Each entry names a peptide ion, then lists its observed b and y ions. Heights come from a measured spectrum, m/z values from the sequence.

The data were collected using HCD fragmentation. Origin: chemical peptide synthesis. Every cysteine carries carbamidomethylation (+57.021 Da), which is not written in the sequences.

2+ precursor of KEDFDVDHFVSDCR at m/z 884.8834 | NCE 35
175.119 41 y1
258.145 8 b2
335.150 100 y2
373.172 12 b3
520.240 5 b4
537.209 17 y4
635.267 11 b5
636.277 16 y5
698.801 6 y11++
756.315 9 y12++
783.345 22 y6
849.362 7 b7
920.404 49 y7
986.421 9 b8
1035.431 21 y8
1134.500 16 y9
1249.527 5 y10

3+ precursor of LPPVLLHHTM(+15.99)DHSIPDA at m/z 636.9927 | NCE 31
205.082 3 y2
211.144 23 b2
302.135 100 y3
308.197 1 b3
407.265 4 b4
415.219 4 y4
520.349 3 b5
633.433 1 b6
639.310 2 y6
695.314 2 y12++
704.364 3 b12++
747.880 20 b13++
751.856 2 y13++
770.492 1 b7
801.391 1 y14++
804.422 1 b14++
849.917 25 y15++
898.443 3 y16++
1002.420 2 y9
1139.479 2 y10
1276.537 2 y11

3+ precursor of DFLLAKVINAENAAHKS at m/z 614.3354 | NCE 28
106.050 6 y1
234.145 15 y2
263.103 99 b2
314.164 6 y6++
371.204 15 y3
376.187 48 b3
378.685 4 y7++
414.204 6 y8++
442.241 10 y4
471.225 9 y9++
489.271 26 b4
507.803 3 b9++
513.278 11 y5
527.767 3 y10++
543.321 3 b10++
560.308 29 b5
577.302 5 y11++
627.321 31 y6
641.349 17 y12++
676.868 74 y13++
688.403 3 b6
733.410 100 y14++
756.363 18 y7
787.471 18 b7
789.952 83 y15++
804.431 2 b15++
827.401 16 y8
900.555 7 b8
941.444 17 y9
1014.598 5 b9
1054.528 14 y10
1153.596 10 y11

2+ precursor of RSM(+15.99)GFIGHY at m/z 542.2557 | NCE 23
182.081 7 y1
244.140 1 b2
319.140 13 y2
376.162 12 y3
383.189 1 b7++
451.719 100 b8++
489.246 4 y4
595.266 4 b5
708.350 11 b6
765.371 23 b7
902.430 3 b8
927.403 1 y8

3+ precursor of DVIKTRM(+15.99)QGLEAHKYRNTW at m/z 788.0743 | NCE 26
205.097 19 y1
215.103 20 b2
306.145 15 y2
434.227 12 y6++
502.757 51 y7++
538.275 100 y8++
644.340 33 b11++
679.858 32 b12++
739.352 81 y5
748.388 47 b13++
812.435 89 b14++
867.447 76 y6
953.971 25 y15++
1004.506 33 y7
1018.018 36 y16++
1074.560 18 y17++
1075.543 23 y8
1204.586 18 y9

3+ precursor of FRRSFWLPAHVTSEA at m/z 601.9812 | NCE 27
219.098 14 y2
306.130 11 y3
407.177 19 y4
581.319 35 b9++
649.849 98 b10++
699.383 100 b11++
749.907 28 b12++
857.944 25 b14++

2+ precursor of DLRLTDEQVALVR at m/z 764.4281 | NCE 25
175.119 4 y1
229.118 1 b2
385.219 2 b3
535.777 1 b9++
571.296 2 b10++
599.351 2 b5
650.373 2 y11++
677.372 1 b12++
685.436 2 y6
706.915 100 y12++
714.378 17 b6
814.478 18 y7
843.421 1 b7
929.505 1 y8
1030.553 2 y9
1070.548 1 b9
1141.585 2 b10
1143.637 2 y10
1254.669 1 b11
1353.737 3 b12

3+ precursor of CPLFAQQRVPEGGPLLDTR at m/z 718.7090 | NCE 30
175.119 5 y1
258.091 11 b2
276.167 95 y2
357.711 3 y6++
371.175 68 b3
391.194 3 y3
501.253 13 b8++
504.278 4 y4
518.243 12 b4
527.780 11 y10++
550.787 7 b9++
589.280 5 b5
655.365 7 y12++
663.835 1 b11++
714.414 5 y6
717.339 2 b6
719.394 29 y13++
720.856 2 b13++
771.436 3 y7
783.423 28 y14++
818.942 90 y15++
828.457 15 y8
845.397 1 b7
892.476 100 y16++
939.980 4 b17++
949.018 44 y17++
957.500 6 y9
997.545 12 y18++
1001.499 3 b8
1054.553 32 y10
1100.567 6 b9
1153.621 4 y11
1440.705 1 b13

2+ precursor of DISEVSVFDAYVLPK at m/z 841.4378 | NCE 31
147.113 15 y1
229.118 80 b2
244.166 100 y2
316.150 53 b3
357.250 55 y3
445.193 40 b4
456.318 18 y4
544.261 15 b5
619.381 14 y5
631.293 8 b6
690.419 21 y6
730.362 5 b7
805.445 23 y7
952.514 69 y8
1051.582 27 y9
1063.494 2 b10
1138.614 89 y10
1237.683 28 y11
1366.725 6 y12
1453.757 14 y13

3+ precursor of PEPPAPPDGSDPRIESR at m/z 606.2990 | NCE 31
227.103 6 b2
262.151 4 y2
324.155 1 b3
330.693 1 y5++
379.219 100 y6++
391.194 1 y3
492.245 1 b5
504.278 1 y4
508.760 2 y9++
566.273 1 y10++
589.298 1 b6
614.799 1 y11++
663.326 6 y12++
698.844 2 y13++
747.371 6 y14++
757.432 4 y6
795.897 6 y15++
860.418 1 y16++
1016.512 1 y9
1060.458 1 b11

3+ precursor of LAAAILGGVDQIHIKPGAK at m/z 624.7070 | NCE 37
147.113 9 y1
185.128 87 b2
218.150 6 y2
256.166 99 b3
275.171 10 y3
327.203 62 b4
372.224 100 y4
375.735 5 y7++
432.277 2 y8++
440.287 16 b5
496.306 4 y9++
500.319 46 y5
553.371 1 b6
553.819 12 y10++
603.354 5 y11++
613.403 17 y6
631.864 11 y12++
660.375 46 y13++
716.917 30 y14++
750.462 37 y7
773.459 6 y15++
808.978 2 y16++
844.496 2 y17++
863.546 10 y8
880.015 1 y18++
991.605 5 y9
1106.632 10 y10
1205.700 1 y11
1262.722 3 y12
1319.743 11 y13
1432.827 3 y14

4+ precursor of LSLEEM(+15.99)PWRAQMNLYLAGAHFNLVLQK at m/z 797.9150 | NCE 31
147.113 42 y1
201.123 100 b2
244.166 8 y4++
275.171 32 y2
314.207 7 b3
388.255 44 y3
443.250 18 b4
487.324 9 y4
499.793 26 y8++
535.311 11 y9++
563.822 27 y10++
572.293 9 b5
599.341 41 y11++
611.334 9 y16+++
655.883 29 y12++
679.332 6 b11++
714.451 13 y6
729.733 7 y19+++
737.414 32 y13++
791.760 10 y20+++
801.874 11 b13++
824.111 50 y21+++
861.519 24 y7
873.122 33 y22+++
916.137 48 y23+++
959.151 48 y24+++
996.846 32 y25+++
998.578 30 y8
1025.856 35 y26+++
1126.637 39 y10
1197.674 34 y11
1310.758 17 y12
1473.821 11 y13

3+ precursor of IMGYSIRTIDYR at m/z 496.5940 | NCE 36
175.119 9 y1
245.132 3 b2
302.153 1 b3
338.182 100 y2
453.209 1 y3
512.283 1 y8++
566.293 1 y4
593.814 1 y9++
622.325 15 y10++
667.341 3 y5
687.845 13 y11++
922.482 1 b8